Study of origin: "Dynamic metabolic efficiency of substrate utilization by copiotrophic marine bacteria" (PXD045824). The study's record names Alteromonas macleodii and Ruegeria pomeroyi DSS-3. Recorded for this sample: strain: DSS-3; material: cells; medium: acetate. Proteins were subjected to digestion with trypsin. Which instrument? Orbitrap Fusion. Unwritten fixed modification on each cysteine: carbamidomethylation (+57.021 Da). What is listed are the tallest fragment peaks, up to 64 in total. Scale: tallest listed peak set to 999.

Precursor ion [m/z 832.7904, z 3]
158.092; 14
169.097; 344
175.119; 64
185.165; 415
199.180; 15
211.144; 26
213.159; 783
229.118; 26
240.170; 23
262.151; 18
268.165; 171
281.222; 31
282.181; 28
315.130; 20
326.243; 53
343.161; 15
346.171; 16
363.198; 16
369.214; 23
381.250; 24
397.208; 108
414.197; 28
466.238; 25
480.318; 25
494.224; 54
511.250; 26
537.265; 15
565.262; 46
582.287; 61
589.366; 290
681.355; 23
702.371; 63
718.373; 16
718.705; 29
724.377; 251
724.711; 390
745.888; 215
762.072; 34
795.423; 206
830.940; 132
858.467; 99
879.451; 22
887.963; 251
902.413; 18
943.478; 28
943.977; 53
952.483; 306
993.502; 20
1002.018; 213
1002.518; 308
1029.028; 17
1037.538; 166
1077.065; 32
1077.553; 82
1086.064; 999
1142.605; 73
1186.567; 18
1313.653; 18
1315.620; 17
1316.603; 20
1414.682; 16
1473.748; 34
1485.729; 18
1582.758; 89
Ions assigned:
mz,ion
175.119,y1
262.151,y2
363.198,y3
589.366,y5
858.467,y8
702.371,y13^2
745.888,y14^2
795.423,y15^2
830.940,y16^2
887.963,y17^2
952.483,y18^2
1002.018,y19^2
1037.538,y20^2
1086.064,y21^2
724.377,y21^3
1142.605,y22^2
762.072,y22^3
213.159,b2
326.243,b3
158.092,y1-NH3
346.171,y3-NH3
1473.748,y14-NH3
879.451,y17-NH3^2
943.478,y18-H2O^2
943.977,y18-NH3^2
993.502,y19-NH3^2
1029.028,y20-NH3^2
1077.065,y21-H2O^2
1077.553,y21-NH3^2
185.165,a2
169.097,int. PA
211.144,int. IP
229.118,int. VE
268.165,int. PAV
282.181,int. IPA
315.130,int. ENA
343.161,int. VEN
381.250,int. IPAV
397.208,int. PAVE
414.197,int. AVEN
511.250,int. PAVEN
582.287,int. PAVENA
724.711,y21^3 M+1
1002.518,y19^2 M+1
Matches:
1. VLIPAVENAVSGNAFRPGDILTSR: confident
PTMs: none
Formula: C110H182N32O34
Monoisotopic mass: 2495.3496 Da
Share of listed intensity explained: 92%
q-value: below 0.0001
Neutral mass: 2495.349 Da